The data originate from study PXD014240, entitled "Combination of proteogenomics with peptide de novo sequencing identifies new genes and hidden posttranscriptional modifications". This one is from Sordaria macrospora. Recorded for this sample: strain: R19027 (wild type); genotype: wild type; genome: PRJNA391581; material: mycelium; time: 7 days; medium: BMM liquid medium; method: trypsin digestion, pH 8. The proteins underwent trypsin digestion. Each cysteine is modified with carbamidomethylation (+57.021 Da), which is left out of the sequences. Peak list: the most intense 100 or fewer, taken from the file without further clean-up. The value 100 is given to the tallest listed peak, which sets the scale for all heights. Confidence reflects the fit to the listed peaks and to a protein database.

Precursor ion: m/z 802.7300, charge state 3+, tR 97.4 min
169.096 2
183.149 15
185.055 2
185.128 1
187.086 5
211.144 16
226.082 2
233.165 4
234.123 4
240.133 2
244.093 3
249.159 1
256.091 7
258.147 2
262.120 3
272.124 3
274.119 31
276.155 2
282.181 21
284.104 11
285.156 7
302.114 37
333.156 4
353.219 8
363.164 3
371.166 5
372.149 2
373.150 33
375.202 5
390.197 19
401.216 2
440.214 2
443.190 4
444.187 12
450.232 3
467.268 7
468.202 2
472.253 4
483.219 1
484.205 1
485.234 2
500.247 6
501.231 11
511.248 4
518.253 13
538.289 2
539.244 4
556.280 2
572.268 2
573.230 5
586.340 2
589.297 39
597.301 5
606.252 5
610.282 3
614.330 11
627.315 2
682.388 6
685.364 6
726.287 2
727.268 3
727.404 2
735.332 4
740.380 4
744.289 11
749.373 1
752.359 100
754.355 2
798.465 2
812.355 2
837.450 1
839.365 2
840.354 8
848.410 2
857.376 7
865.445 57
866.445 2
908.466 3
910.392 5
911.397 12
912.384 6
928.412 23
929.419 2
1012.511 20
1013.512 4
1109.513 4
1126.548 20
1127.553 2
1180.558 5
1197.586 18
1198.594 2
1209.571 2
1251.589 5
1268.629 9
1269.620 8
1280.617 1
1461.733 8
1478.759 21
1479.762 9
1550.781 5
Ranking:
1. DWAAENGLAPLAANFIYAQNEK: 0.99
Molecular formula: C109H160N28O34
Calculated mass: 2405.1652 Da
Error: +1.2 ppm
Cleavages seen: 17 of 21
Order not fixed by the main ion series: D1-W2, N6-G7, P10-L11, E21-K22
Fragment assignments: y2 (276.155), y3 (390.197), y4 (518.253), y5 (589.297), y6 (752.359), y7 (865.445), y8 (1012.511), y9 (1126.548), y10 (1197.586), y11 (1268.629), y13 (1478.759), b2 (302.114), b3 (373.150), b4 (444.187), b5 (573.230), b7 (744.289), b8 (857.376), b9 (928.412), b12 (1209.571), b13 (1280.617), y2-H2O (258.147), y3-NH3(2+) (187.086), y4-H2O (500.247), y4-NH3 (501.231), y5-NH3 (572.268), y6-NH3 (735.332), y7-NH3 (848.410), y9-NH3 (1109.513), y10-NH3 (1180.558), y11-NH3 (1251.589), y13-NH3 (1461.733), y17-H2O(2+) (908.466), b2-H2O (284.104), b7-H2O (726.287), b7-NH3 (727.268), b8-H2O (839.365), b8-NH3 (840.354), b9-H2O (910.392), b9-NH3 (911.397), a2 (274.119), internal AP (169.096), internal PL-CO (183.149), internal LA (185.128), internal PL (211.144), internal EN-H2O (226.082), internal NF-CO (234.123), internal EN (244.093), internal NF (262.120), internal AAE (272.124), internal LAP (282.181), internal NGL (285.156), internal ANF (333.156), internal APLA (353.219), internal YAQ (363.164), internal QNE (372.149), internal NFI (375.202), internal AQNE (443.190), internal PLAANF (614.330), y7 iso1 (866.445), b9 iso1 (929.419), y8 iso1 (1013.512), y9 iso1 (1127.553), y10 iso1 (1198.594), y13 iso1 (1479.762)